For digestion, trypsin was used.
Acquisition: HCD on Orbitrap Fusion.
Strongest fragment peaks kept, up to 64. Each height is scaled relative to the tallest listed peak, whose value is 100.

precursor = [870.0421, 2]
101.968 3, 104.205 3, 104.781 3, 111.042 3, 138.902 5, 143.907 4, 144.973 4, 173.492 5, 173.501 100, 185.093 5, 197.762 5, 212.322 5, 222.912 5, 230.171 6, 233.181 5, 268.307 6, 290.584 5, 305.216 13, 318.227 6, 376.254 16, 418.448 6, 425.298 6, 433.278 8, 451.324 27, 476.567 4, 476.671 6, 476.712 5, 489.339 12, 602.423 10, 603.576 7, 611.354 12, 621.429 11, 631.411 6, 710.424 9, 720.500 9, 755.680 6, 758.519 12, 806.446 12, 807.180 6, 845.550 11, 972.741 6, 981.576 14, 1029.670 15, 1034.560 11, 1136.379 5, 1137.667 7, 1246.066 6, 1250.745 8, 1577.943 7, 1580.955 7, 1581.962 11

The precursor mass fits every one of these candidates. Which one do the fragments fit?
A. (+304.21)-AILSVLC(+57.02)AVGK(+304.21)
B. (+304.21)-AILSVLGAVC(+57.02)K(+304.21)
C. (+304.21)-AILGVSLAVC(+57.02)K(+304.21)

C = (+304.21)-AILGVSLAVC(+57.02)K(+304.21).

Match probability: 99%
Matched peaks: cleaved tag at 305.216; b1 at 376.254; y1 at 451.324; b2 at 489.339; b3 at 602.423; y2 at 611.354; y3 at 710.424; b5 at 758.519; b6 at 845.550; y6 at 981.576; b8 at 1029.670; y8 at 1137.667; y9 at 1250.745